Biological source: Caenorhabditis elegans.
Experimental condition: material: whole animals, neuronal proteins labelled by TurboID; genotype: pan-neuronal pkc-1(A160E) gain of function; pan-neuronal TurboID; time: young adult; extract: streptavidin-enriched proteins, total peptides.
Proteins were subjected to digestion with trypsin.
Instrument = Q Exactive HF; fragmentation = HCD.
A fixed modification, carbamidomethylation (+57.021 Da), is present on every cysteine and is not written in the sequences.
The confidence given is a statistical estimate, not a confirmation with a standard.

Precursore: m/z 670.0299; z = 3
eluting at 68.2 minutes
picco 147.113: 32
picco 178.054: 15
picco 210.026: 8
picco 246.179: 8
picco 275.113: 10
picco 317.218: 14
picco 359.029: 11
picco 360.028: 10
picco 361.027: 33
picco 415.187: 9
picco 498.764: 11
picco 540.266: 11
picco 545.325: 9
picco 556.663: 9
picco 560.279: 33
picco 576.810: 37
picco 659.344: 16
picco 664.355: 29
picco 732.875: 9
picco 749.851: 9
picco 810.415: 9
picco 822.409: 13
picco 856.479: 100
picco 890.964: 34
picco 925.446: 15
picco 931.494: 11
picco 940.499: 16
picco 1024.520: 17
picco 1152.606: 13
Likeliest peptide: KVDGRPGENAKPVDLDAVK (confidence 0.90)
Precursor error: -3.5 ppm
Share of listed intensity explained: 63%
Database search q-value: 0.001
Taxon: Caenorhabditis elegans
Observed mass: 2007.068 Da
Stretches of unproven order: D3-A10, P12-D14, L15-D16
Assignments: 147.113 [y1] | 246.179 [y2] | 317.218 [y3] | 545.325 [y5] | 856.479 [y8] | 890.964 [y17++] | 940.499 [y18++] | 1024.520 [b10] | 1152.606 [b11] | 576.810 [b11++] | 931.494 [b18++] | 822.409 [b8-NH3] | 664.355 [p-NH3+++] | 540.266 [internal PVDLD]